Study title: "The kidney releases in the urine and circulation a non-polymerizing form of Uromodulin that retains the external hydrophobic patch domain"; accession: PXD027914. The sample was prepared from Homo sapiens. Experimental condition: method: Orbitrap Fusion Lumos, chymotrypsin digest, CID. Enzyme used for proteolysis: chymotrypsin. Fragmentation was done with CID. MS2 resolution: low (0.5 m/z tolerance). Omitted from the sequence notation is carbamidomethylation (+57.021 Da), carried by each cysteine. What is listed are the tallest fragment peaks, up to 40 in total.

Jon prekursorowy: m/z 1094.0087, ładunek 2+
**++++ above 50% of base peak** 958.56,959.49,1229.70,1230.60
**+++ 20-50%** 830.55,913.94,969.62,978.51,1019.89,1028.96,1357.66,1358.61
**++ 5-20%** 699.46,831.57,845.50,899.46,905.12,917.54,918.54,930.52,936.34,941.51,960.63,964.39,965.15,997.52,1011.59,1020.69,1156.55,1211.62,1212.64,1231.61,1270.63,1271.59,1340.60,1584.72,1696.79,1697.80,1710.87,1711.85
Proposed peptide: CVGCPRDIPTNSPELEETL
Probability correct: 0.99
Modifications: only the fixed ones
Precursor mass error: +2.0 ppm
Intensity explained: 66%
Bonds covered: 8 of 18
From protein: Kininogen-1 (KNG1, P01042)
Position in protein: 264-282
Neutral mass: 2186.003 Da
Order not shown by the fragments: C1-G3, P5-D7, P9-T10, P13-L15, E16-L19
Peak identities: b8 (958.56) | y11 (1229.70) | y11 M+1 (1230.60) | b8 M+1 (959.49) | b12 (1357.66) | b12 M+1 (1358.61) | y7 (830.55) | b11 (1270.63) | b11 M+1 (1271.59) | y7 M+1 (831.57) | y8 (917.54) | b7 (845.50) | y11-NH3 (1212.64) | y11-H2O (1211.62) | b15 M+1 (1697.80) | b8-NH3 (941.51) | y15 (1710.87) | b12-NH3 (1340.60) | b10 (1156.55) | y8-H2O (899.46) | b15 (1696.79) | y8 M+1 (918.54) | a8 (930.52) | y16^2+ (936.34)